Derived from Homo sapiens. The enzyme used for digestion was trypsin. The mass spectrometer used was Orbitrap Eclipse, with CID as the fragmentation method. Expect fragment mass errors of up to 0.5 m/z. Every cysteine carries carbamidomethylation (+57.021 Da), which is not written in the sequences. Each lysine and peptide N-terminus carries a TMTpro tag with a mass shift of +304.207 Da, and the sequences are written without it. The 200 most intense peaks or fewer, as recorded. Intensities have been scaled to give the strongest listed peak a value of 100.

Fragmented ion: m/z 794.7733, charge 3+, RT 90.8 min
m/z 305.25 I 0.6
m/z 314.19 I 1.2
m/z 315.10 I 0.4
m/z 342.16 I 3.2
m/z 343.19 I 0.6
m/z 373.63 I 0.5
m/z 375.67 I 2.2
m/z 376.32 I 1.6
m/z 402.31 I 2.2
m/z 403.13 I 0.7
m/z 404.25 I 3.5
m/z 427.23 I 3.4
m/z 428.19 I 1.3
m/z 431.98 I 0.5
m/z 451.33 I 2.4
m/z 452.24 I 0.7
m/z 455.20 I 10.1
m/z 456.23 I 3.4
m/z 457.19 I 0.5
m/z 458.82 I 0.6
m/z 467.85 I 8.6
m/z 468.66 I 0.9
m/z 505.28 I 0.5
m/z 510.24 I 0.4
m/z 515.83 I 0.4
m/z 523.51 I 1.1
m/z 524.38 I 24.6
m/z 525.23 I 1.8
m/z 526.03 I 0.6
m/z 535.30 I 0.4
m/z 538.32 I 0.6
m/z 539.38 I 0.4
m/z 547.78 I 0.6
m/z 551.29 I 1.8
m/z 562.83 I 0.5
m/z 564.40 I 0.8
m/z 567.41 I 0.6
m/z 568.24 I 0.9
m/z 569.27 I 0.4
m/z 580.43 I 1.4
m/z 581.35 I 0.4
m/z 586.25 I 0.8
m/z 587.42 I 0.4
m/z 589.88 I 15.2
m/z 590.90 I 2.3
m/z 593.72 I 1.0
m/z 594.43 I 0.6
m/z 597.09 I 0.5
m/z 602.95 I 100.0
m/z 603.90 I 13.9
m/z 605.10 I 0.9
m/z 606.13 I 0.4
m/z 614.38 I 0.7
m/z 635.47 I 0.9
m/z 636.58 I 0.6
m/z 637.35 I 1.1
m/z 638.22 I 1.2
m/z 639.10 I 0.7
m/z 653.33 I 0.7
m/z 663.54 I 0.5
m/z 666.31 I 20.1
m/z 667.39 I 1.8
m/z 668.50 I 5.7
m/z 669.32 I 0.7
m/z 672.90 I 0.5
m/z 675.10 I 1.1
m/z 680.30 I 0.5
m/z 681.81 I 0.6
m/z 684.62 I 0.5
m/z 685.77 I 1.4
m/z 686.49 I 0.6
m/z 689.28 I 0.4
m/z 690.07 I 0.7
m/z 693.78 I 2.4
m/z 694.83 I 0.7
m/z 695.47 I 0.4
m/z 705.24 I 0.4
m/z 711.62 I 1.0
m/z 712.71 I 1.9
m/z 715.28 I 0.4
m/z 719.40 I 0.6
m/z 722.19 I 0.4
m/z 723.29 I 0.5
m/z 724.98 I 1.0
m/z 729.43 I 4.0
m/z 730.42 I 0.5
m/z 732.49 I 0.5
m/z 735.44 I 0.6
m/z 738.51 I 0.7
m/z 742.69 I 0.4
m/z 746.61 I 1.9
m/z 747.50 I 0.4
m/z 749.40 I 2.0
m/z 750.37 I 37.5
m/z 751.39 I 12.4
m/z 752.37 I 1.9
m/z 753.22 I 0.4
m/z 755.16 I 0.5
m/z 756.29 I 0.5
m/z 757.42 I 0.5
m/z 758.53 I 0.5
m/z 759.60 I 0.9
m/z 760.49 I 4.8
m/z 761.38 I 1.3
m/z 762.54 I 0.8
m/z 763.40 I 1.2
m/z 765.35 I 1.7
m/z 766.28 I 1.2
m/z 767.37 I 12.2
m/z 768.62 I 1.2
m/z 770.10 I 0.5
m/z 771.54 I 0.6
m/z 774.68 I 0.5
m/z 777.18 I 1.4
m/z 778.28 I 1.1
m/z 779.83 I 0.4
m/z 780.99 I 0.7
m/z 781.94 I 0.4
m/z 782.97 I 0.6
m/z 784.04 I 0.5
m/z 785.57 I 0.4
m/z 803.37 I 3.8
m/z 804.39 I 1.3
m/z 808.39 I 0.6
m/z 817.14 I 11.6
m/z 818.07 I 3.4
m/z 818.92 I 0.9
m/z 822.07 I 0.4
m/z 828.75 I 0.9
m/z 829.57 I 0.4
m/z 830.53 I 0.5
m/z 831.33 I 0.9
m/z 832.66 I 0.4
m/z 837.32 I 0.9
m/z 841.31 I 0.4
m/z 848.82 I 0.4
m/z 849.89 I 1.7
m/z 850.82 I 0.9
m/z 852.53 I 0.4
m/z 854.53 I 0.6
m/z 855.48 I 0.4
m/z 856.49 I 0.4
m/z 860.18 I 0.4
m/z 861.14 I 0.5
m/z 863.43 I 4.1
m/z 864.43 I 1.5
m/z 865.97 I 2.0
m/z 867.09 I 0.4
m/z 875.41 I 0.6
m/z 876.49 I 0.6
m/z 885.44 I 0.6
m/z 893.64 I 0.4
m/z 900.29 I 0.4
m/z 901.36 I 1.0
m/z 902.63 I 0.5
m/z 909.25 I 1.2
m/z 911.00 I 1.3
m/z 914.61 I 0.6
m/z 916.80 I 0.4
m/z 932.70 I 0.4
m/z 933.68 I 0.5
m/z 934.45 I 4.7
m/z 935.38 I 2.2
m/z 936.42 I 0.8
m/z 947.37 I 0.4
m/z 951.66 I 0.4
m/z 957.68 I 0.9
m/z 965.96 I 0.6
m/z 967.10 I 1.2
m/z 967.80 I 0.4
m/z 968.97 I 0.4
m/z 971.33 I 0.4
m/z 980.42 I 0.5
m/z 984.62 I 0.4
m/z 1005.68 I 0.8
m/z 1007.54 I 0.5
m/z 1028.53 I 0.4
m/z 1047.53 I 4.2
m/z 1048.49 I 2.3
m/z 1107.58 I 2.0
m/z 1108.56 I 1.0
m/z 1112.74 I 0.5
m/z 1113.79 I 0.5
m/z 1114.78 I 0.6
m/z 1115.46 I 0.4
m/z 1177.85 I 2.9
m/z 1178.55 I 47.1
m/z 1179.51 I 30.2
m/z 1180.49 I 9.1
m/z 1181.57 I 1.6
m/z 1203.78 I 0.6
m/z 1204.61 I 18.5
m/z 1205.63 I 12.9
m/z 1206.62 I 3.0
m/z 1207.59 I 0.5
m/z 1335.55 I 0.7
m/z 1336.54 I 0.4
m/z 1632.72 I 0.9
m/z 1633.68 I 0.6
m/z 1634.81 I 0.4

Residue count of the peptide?
Length: 16 residues.

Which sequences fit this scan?
QLEAGMLMPPFIPDSK, high, 99%

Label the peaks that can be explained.
375.67 y4^2+, 402.31 b5^2+, 451.33 y1, 452.24 y1 isotope, 467.85 b6^2+, 524.38 b7^2+, 589.88 b8^2+, 602.95 y8^2+, 668.50 y9^2+, 729.43 b4-17, 730.42 b4-17 isotope, 750.37 y4, 751.39 y4 isotope, 760.49 b11^2+, 803.37 b5, 804.39 b5 isotope, 817.14 b12^2+, 863.43 y5, 864.43 y5 isotope, 865.97 b13^2+, 934.45 b6, 935.38 b6 isotope, 1047.53 b7, 1048.49 b7 isotope, 1178.55 b8, 1179.51 b8 isotope, 1204.61 y8, 1205.63 y8 isotope

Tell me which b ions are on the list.
b5, b6, b7, b8, b11, b12 and b13.

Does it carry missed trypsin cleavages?
Zero.

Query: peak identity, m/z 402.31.
For m/z 402.31, the assignment is b5^2+: the first 5 residues (QLEAG), charge 2+.